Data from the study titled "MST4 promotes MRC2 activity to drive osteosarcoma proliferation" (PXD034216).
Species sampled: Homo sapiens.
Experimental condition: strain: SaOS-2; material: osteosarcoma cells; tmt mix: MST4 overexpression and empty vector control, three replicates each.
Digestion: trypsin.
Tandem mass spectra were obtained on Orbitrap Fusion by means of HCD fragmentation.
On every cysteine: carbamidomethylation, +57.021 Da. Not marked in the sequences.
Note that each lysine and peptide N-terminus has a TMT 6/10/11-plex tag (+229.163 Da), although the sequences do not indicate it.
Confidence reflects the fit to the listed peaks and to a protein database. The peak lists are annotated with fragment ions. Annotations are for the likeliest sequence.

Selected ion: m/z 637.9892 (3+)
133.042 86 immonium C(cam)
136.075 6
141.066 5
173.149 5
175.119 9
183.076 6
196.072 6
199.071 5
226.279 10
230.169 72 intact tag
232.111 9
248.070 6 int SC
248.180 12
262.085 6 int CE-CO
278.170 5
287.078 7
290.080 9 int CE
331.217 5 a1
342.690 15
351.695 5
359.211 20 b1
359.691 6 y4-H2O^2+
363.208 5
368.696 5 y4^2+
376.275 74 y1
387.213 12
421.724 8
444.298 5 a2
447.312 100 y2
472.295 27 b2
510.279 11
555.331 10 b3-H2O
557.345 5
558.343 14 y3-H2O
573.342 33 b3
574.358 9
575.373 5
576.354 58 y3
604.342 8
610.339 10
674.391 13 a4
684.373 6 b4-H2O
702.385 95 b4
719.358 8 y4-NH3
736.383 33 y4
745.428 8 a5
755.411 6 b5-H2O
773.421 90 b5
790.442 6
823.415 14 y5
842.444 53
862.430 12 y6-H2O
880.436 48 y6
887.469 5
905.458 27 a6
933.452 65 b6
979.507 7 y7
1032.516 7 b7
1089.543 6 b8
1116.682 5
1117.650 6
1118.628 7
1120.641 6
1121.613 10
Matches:
- EITEACVGSCEAK | high, 99%
Modified residues: only the fixed ones; Chemical formula: C73[13C]8H136N18[15N]2O28S2; Theoretical neutral mass: 1910.9483 Da; Precursor error: -1.3 ppm; Intensity explained: 78%; Backbone bonds with an ion: 12 of 12; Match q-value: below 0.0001; Protein: Transcription initiation factor TFIID subunit 6 (TAF6, P49848); Taxon: Homo sapiens; Neutral mass: 1910.946 Da; Order not fixed by the main ion series: none